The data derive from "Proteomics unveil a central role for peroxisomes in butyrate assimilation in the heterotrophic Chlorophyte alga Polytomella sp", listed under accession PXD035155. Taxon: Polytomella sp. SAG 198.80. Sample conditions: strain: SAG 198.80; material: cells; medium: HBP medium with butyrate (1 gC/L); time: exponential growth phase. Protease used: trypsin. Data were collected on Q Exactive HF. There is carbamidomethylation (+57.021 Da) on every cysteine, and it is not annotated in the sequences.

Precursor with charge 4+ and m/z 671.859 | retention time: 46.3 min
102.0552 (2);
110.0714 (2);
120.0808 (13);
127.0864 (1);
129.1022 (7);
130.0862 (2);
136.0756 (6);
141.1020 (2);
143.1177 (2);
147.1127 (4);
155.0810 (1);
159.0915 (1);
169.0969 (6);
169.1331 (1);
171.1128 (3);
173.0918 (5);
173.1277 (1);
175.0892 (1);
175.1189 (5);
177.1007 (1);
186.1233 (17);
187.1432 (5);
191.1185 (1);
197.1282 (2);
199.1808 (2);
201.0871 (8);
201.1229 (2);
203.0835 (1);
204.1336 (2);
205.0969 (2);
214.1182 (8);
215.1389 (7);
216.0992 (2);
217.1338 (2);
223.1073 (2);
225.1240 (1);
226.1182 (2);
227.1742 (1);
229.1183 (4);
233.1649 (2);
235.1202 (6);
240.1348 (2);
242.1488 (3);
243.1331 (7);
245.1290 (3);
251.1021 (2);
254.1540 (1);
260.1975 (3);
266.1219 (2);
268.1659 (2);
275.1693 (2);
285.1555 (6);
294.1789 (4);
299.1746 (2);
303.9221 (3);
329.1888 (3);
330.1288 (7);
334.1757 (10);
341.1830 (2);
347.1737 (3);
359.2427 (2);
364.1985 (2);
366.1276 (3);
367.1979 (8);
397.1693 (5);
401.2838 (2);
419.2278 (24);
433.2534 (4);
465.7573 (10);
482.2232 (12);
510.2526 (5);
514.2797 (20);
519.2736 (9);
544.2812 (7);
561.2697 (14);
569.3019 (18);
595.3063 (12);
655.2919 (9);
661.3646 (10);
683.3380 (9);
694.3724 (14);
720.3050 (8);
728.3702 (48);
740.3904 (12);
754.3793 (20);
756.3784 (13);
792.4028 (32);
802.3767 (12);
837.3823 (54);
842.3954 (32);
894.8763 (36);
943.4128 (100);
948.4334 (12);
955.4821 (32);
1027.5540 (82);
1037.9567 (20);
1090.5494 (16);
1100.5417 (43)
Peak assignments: 110.0714: Imm-H, 120.0808: Imm-F, 129.1022: y1-H2O, 130.0862: y1-NH3, 136.0756: Imm-Y, 147.1127: y1, 186.1233: a2, 214.1182: b2, 242.1488: int. VAA, 266.1219: int. GAH, 268.1659: int. AVP, 285.1555: b3, 367.1979: y3, 419.2278: int. AFSL, 433.2534: int. VPHV, 465.7573: y8++, 482.2232: y4, 514.2797: y9++, 595.3063: y5, 661.3646: int. PHVVIN(deam), 694.3724: y6, 1027.5540: y9
Putative peptide: NVAAFSLGAHYATLAAVPHVVIN(deam)GYK
Certainty: 90%
Modified residues: deamidation on N23
Intensity explained: 27%
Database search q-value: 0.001
Protein: 60S acidic ribosomal protein P0 (PPAR00522_LOCUS22097, A0A7S0YXH1)
Residues whose order the peaks leave open: N1-V2, A4-V17, H19-V20, G24-Y25